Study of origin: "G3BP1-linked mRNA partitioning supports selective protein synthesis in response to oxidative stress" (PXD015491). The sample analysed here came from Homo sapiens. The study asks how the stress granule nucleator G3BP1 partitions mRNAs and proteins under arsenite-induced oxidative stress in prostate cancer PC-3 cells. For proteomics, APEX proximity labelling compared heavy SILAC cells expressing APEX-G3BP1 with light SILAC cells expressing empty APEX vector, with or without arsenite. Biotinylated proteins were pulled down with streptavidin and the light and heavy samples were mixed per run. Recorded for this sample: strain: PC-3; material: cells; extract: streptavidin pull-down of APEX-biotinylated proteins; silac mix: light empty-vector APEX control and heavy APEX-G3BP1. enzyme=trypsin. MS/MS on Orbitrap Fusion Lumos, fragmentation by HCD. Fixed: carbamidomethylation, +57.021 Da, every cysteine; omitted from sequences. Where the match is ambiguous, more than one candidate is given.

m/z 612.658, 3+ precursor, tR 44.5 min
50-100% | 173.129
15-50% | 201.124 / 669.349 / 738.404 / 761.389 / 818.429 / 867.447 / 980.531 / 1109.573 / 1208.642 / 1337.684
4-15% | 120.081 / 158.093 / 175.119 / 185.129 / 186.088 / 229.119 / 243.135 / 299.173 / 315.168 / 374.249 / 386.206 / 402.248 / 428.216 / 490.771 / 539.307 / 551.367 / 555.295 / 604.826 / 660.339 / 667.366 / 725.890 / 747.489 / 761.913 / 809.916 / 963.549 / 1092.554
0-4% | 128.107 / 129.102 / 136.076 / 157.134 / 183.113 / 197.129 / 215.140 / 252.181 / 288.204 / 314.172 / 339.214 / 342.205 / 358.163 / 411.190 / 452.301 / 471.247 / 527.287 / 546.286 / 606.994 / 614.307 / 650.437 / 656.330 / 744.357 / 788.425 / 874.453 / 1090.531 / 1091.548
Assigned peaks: 175.119 = y1 | 288.204 = y2 | 402.248 = y3 | 539.307 = y4 | 667.366 = y5 | 738.404 = y6 | 867.447 = y7 | 980.531 = y8 | 490.771 = y8(2+) | 1109.573 = y9 | 555.295 = y9(2+) | 1208.642 = y10 | 604.826 = y10(2+) | 1337.684 = y11 | 669.349 = y11(2+) | 725.890 = y12(2+) | 818.429 = y14(2+) | 201.124 = b2 | 315.168 = b3 | 386.206 = b4 | 158.093 = y1-NH3 | 1092.554 = y9-NH3 | 546.286 = y9-H2O(2+) | 660.339 = y11-H2O(2+) | 809.916 = y14-NH3(2+) | 183.113 = b2-H2O | 173.129 = a2 | 157.134 = int(AL-CO) | 185.129 = int(AL) | 186.088 = int(NA) | 215.140 = int(LE-CO) | 229.119 = int(EV) | 243.135 = int(LE) | 299.173 = int(NAL) | 314.172 = int(ALE) | 342.205 = int(LEV) | 358.163 = int(EVE) | 428.216 = int(NALE) | 471.247 = int(LEVE)
Assignment: TVNALEVELQ[Deamidated]AQHNLR
ID confidence: confident
Modified residues: deamidation on Q10
Elemental formula: C78H130N24O27
Calculated mass: 1834.9537 Da
Bonds covered: 14 of 15
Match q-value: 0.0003
Neutral mass: 1834.952 Da